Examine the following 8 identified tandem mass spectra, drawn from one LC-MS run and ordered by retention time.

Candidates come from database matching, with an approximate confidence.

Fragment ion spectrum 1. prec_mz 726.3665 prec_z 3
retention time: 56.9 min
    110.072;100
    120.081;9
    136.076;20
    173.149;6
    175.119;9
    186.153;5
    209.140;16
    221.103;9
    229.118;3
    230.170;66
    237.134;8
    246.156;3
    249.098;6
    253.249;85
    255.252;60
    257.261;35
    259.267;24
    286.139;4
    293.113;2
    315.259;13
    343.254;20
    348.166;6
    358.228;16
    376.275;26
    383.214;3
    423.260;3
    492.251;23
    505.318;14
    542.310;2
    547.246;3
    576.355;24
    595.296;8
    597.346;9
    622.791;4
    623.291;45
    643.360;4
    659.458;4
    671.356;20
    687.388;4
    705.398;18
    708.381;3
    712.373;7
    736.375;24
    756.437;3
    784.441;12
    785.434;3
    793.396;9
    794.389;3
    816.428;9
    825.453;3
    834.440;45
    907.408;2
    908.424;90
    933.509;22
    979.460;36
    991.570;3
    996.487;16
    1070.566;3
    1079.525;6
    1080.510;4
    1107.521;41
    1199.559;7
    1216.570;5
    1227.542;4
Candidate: [+229.1629]-IC[+45.9877]MLGDAQHVEEAEK[+229.1629] 0.90
Peak identities: imm. H = 110.072, int. HV-28 = 209.140, int. VE = 229.118, whole tag = 230.170, int. HV = 237.134, int. LGD = 286.139, a1 = 315.259, b1 = 343.254, y1 = 376.275, b2 = 492.251, y2 = 505.318, y3 = 576.355, a3 = 595.296, b9(2+) = 622.791, b3 = 623.291, y4-18 = 687.388, y4 = 705.398, a4 = 708.381, b4 = 736.375, b5 = 793.396, y5-18 = 816.428, y5 = 834.440, b6 = 908.424, y6 = 933.509, b7 = 979.460, y7 = 1070.566, a8 = 1079.525, b8 = 1107.521, b9-17 = 1227.542

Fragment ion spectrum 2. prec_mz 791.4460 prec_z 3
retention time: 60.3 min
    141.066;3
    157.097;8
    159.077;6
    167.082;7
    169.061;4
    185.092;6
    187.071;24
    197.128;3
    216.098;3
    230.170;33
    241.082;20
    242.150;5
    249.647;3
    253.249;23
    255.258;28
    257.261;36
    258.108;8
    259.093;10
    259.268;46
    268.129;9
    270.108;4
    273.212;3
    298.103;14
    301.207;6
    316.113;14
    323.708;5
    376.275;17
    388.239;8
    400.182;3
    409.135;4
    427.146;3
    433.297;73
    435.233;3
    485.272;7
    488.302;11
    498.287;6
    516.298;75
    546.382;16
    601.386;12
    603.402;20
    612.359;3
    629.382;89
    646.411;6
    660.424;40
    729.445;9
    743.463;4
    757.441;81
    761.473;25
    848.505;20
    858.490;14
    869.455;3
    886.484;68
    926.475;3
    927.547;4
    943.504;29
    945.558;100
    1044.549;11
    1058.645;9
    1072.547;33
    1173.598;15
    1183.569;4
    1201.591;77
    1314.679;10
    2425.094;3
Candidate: (+229.16)-ASQLQEGEEILPSTGGIGK(+229.16) 0.90
Chemical formula: C97[13C]8H176N24[15N]2O35
Precursor mass error: +6.8 ppm
Bonds covered: 18 of 18
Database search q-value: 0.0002
Residues the ladder does not order: none
Peak identities: int. TG-18 = 141.066, int. PS-28 = 157.097, int. TG = 159.077, int. PS-18 = 167.082, int. EG-18 = 169.061, int. PS = 185.092, int. EG = 187.071, int. SQ = 216.098, whole tag = 230.170, int. EE-18 = 241.082, int. QL = 242.150, int. QE = 258.108, int. EE = 259.093, a1 = 273.212, int. EGE-18 = 298.103, b1 = 301.207, int. EGE = 316.113, y1 = 376.275, b2 = 388.239, int. PSTGG = 400.182, y2 = 433.297, a3 = 488.302, b3-18 = 498.287, b3 = 516.298, y3 = 546.382, a4 = 601.386, y4 = 603.402, b4-17 = 612.359, b4 = 629.382, y5 = 660.424, a5 = 729.445, y6-18 = 743.463, b5 = 757.441, y6 = 761.473, y7 = 848.505, a6 = 858.490, b6-17 = 869.455, b6 = 886.484, b7-17 = 926.475, y8-18 = 927.547, b7 = 943.504, y8 = 945.558, a8 = 1044.549, y9 = 1058.645, b8 = 1072.547, a9 = 1173.598, b9-18 = 1183.569, b9 = 1201.591, b10 = 1314.679

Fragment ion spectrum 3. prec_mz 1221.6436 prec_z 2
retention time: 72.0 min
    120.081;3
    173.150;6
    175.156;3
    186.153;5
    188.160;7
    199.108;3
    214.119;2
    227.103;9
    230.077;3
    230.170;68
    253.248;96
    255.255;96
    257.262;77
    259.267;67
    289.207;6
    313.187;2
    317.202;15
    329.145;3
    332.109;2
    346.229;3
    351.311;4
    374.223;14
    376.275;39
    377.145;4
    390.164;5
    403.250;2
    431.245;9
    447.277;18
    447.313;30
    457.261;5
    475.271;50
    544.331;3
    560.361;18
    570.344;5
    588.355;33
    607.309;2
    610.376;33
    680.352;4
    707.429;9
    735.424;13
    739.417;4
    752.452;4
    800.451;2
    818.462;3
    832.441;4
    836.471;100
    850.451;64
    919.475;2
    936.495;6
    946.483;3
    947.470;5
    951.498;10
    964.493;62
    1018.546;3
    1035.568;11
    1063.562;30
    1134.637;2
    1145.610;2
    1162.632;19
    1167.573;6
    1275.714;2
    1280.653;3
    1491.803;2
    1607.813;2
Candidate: (+229.16)-SGTLFDNVVITDDPEYAK(+229.16) 0.99
Chemical formula: C104[13C]8H174N22[15N]2O36
Precursor mass error: -0.2 ppm
Bonds covered: 16 of 17
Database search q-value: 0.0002
Organism: Pisum sativum
Residues the ladder does not order: T11-D12
Peak identities: imm. F = 120.081, int. PE-28 = 199.108, int. NV = 214.119, int. PE = 227.103, int. DN = 230.077, whole tag = 230.170, a1 = 289.207, int. NVV = 313.187, b1 = 317.202, int. DNV = 329.145, int. TDD = 332.109, a2 = 346.229, b2 = 374.223, y1 = 376.275, int. FDN = 377.145, int. PEY = 390.164, a3 = 447.277, y2 = 447.313, b3-18 = 457.261, b3 = 475.271, a4 = 560.361, b4-18 = 570.344, b4 = 588.355, y3 = 610.376, a5 = 707.429, b5 = 735.424, y4 = 739.417, y5-18 = 818.462, b6-18 = 832.441, y5 = 836.471, b6 = 850.451, a7 = 936.495, b7-18 = 946.483, b7-17 = 947.470, y6 = 951.498, b7 = 964.493, a8 = 1035.568, b8 = 1063.562, a9 = 1134.637, b9-17 = 1145.610, b9 = 1162.632, y8 = 1167.573, b10 = 1275.714, y9 = 1280.653

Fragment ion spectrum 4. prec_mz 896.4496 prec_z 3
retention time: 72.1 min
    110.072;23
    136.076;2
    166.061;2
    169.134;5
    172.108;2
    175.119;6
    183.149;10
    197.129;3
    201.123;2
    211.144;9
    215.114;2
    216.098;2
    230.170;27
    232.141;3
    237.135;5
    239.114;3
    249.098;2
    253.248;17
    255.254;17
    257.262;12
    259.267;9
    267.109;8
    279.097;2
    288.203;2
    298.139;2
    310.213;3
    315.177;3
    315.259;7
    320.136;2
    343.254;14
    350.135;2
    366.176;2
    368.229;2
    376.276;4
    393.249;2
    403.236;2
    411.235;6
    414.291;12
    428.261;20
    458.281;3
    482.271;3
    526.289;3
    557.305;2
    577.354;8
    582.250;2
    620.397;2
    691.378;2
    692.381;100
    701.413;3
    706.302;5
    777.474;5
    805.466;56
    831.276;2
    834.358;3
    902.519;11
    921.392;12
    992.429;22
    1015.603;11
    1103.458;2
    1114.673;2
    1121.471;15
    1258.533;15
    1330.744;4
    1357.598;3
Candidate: [+229.1629]-IAYDIPIVTDVHEASQC[+45.9877]EPVGR 0.90
Organism: Pisum sativum
Peak identities: imm. H = 110.072, imm. Y = 136.076, int. PV-28 = 169.134, y1 = 175.119, int. IP-28 = 183.149, int. PV = 197.129, int. VT = 201.123, int. IP = 211.144, y2-17 = 215.114, int. SQ = 216.098, whole tag = 230.170, y2 = 232.141, int. VH = 237.135, int. HE-28 = 239.114, int. HE-18 = 249.098, int. HE = 267.109, int. YD = 279.097, int. PIV = 310.213, a1 = 315.259, b1 = 343.254, int. AYD = 350.135, int. VHE = 366.176, y4-17 = 411.235, b2 = 414.291, y4 = 428.261, int. PIVTD = 526.289, y5 = 557.305, b3 = 577.354, b4 = 692.381, y6 = 706.302, a5 = 777.474, b5 = 805.466, y7 = 834.358, b6 = 902.519, y8 = 921.392, y9 = 992.429, b7 = 1015.603, y10-18 = 1103.458, b8 = 1114.673, y10 = 1121.471, y11 = 1258.533, b10 = 1330.744, y12 = 1357.598

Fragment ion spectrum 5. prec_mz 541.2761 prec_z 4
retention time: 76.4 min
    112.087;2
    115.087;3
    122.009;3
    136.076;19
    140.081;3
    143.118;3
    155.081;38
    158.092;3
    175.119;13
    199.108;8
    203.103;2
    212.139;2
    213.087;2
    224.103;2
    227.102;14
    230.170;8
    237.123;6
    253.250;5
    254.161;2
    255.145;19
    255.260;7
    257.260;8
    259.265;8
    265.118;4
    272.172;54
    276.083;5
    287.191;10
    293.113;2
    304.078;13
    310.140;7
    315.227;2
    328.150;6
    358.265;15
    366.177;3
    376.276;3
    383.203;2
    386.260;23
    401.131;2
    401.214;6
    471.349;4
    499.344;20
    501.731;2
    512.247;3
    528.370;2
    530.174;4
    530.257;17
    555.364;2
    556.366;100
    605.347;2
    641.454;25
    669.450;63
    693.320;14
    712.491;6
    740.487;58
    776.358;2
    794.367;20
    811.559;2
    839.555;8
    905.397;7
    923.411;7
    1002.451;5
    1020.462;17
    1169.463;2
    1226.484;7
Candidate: [+229.1629]-GVLGLAVPGC[+45.9877]PETYEEPR 0.90
Peak identities: imm. R-17 = 112.087, imm. Y = 136.076, int. PG = 155.081, y1-17 = 158.092, y1 = 175.119, int. PE-28 = 199.108, int. PE = 227.102, whole tag = 230.170, int. TY-28 = 237.123, y2-18 = 254.161, y2-17 = 255.145, int. TY = 265.118, y2 = 272.172, b1 = 287.191, int. YE = 293.113, int. PGC[+45.9877] = 304.078, int. PET-18 = 310.140, int. PET = 328.150, a2 = 358.265, y3-18 = 383.203, b2 = 386.260, int. PGC[+45.9877]P = 401.131, y3 = 401.214, a3 = 471.349, b3 = 499.344, y8-18(2+) = 501.731, y4-18 = 512.247, a4 = 528.370, int. PGC[+45.9877]PE = 530.174, y4 = 530.257, b4 = 556.366, a5 = 641.454, b5 = 669.450, y5 = 693.320, a6 = 712.491, b6 = 740.487, y6-18 = 776.358, y6 = 794.367, a7 = 811.559, b7 = 839.555, y7-18 = 905.397, y7 = 923.411, y8-18 = 1002.451, y8 = 1020.462, y9 = 1169.463, y10 = 1226.484

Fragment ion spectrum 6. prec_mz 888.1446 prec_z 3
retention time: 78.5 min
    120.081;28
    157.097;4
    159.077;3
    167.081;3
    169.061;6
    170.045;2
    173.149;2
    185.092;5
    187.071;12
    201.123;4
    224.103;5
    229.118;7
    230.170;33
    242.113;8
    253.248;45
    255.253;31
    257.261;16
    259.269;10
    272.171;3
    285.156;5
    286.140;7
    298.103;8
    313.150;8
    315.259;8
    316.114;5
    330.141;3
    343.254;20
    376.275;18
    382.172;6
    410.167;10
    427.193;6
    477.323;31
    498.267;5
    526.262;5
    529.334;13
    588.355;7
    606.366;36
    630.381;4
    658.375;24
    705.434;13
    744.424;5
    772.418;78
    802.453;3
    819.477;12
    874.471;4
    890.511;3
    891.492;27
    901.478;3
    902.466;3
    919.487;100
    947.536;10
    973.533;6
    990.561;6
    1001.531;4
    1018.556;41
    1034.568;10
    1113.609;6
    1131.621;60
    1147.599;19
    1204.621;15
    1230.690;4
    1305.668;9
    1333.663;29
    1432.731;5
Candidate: (+229.16)-IWENFVEGEVVPSGANVETK(+229.16) 0.99
Chemical formula: C115[13C]8H190N26[15N]2O37
Precursor mass error: +2.4 ppm
Bonds covered: 19 of 19
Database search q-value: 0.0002
Residues the ladder does not order: none
Peak identities: imm. F = 120.081, int. PS-28 = 157.097, int. EG-28 = 159.077, int. PS-18 = 167.081, int. EG-18 = 169.061, int. PS = 185.092, int. EG = 187.071, int. VE-28 = 201.123, int. PSG-18 = 224.103, int. VE = 229.118, whole tag = 230.170, int. PSG = 242.113, int. ANV = 285.156, int. VEG = 286.140, int. EGE-18 = 298.103, int. PSGA = 313.150, a1 = 315.259, int. EGE = 316.114, int. SGAN = 330.141, b1 = 343.254, y1 = 376.275, int. PSGAN = 427.193, y2 = 477.323, int. PSGANV = 526.262, b2 = 529.334, y3-18 = 588.355, y3 = 606.366, a3 = 630.381, b3 = 658.375, y4 = 705.434, a4 = 744.424, b4 = 772.418, y5-17 = 802.453, y5 = 819.477, y6 = 890.511, a5 = 891.492, b5-18 = 901.478, b5-17 = 902.466, b5 = 919.487, y7 = 947.536, a6 = 990.561, b6-17 = 1001.531, b6 = 1018.556, y8 = 1034.568, y9-18 = 1113.609, y9 = 1131.621, b7 = 1147.599, b8 = 1204.621, y10 = 1230.690, a9 = 1305.668, b9 = 1333.663, b10 = 1432.731

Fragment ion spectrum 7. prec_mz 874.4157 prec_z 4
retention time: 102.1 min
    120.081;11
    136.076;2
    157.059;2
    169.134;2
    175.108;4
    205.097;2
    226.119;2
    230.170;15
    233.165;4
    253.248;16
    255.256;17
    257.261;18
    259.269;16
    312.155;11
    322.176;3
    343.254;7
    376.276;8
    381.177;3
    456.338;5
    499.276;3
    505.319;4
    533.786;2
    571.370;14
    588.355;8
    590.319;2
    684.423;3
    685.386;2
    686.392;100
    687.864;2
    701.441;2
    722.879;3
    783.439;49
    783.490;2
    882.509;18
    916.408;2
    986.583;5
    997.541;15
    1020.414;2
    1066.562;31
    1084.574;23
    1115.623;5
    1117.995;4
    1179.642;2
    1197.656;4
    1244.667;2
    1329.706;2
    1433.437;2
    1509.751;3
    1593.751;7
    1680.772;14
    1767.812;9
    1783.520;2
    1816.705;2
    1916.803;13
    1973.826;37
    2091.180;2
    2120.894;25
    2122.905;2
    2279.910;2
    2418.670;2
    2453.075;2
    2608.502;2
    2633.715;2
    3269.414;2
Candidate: [+229.1629]-LLDDPVDSIIFGC[+45.9877]SSC[+45.9877]AEEEERLM[+15.9949]EK[+229.1629] 0.90
Organism: Pisum sativum
Peak identities: imm. F = 120.081, int. FG = 205.097, whole tag = 230.170, int. DPV = 312.155, b1 = 343.254, y1 = 376.276, b2 = 456.338, y2 = 505.319, b3 = 571.370, y3-64 = 588.355, y7(2+) = 590.319, b4 = 686.392, y4-64 = 701.441, b5 = 783.439, b6 = 882.509, y13(2+) = 916.408, y6-64 = 986.583, b7 = 997.541, b8-18 = 1066.562, b8 = 1084.574, y7-64 = 1115.623, b9 = 1197.656, y8-64 = 1244.667, y11-64 = 1593.751, y12-64 = 1680.772, y13-64 = 1767.812, y14-64 = 1916.803, y15-64 = 1973.826, y16-64 = 2120.894

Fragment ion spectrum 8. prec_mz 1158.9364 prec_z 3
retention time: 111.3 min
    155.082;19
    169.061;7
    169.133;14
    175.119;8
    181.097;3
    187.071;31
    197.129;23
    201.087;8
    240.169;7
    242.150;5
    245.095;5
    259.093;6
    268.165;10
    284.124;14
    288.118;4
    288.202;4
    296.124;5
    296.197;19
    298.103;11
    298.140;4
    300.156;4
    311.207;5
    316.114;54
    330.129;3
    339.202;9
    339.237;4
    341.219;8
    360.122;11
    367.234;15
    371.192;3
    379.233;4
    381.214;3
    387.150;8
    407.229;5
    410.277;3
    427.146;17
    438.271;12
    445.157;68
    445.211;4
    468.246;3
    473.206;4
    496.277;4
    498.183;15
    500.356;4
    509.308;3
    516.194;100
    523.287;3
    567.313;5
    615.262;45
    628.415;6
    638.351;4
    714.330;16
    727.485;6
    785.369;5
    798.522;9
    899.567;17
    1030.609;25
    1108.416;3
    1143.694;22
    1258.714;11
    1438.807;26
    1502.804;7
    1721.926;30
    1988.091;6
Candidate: (+42.01)-SGEEAVVAAEPVVAAPGIPGEPM(+15.99)DIMTAVQLVLR 0.98
Chemical formula: C152H252N38O50S2
Precursor mass error: +2.5 ppm
Bonds covered: 18 of 33
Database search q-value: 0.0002
Organism: Pisum sativum
Residues the ladder does not order: S1-G2, A9-E21, P22-M23, L31-V32
Peak identities: int. PG = 155.082, b2-18 = 169.061, int. PV-28 = 169.133, y1 = 175.119, b2 = 187.071, int. PV = 197.129, int. EA = 201.087, int. QL = 242.150, int. PM(+15.99) = 245.095, int. EE = 259.093, int. PGI = 268.165, int. PGE = 284.124, a3 = 288.118, y2 = 288.202, int. PVV = 296.197, b3-18 = 298.103, int. AEP = 298.140, int. EAV = 300.156, b3 = 316.114, int. EEA = 330.129, int. VAAP = 339.202, int. VQL = 341.219, int. PM(+15.99)D = 360.122, int. PVVA = 367.234, int. VAAE = 371.192, int. GEEA = 387.150, b4-18 = 427.146, int. PVVAA = 438.271, b4 = 445.157, int. PM(+15.99)DI = 473.206, b5-18 = 498.183, y4 = 500.356, b5 = 516.194, b6 = 615.262, y5 = 628.415, b7 = 714.330, y6 = 727.485, b8 = 785.369, y7 = 798.522, y8 = 899.567, y9 = 1030.609, y10 = 1143.694, y11 = 1258.714, y13-64 = 1438.807, y13 = 1502.804, y16-64 = 1721.926

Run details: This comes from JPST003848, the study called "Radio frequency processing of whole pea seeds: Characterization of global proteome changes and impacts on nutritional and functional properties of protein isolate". The sample derives from Lathyrus oleraceus subsp. oleraceus. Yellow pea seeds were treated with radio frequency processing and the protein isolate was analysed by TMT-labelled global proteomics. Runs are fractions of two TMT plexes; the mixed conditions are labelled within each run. Conditions of this sample: material: seed protein isolate. Protease for the digest: trypsin. The mass spectrometer used for acquisition was Q Exactive.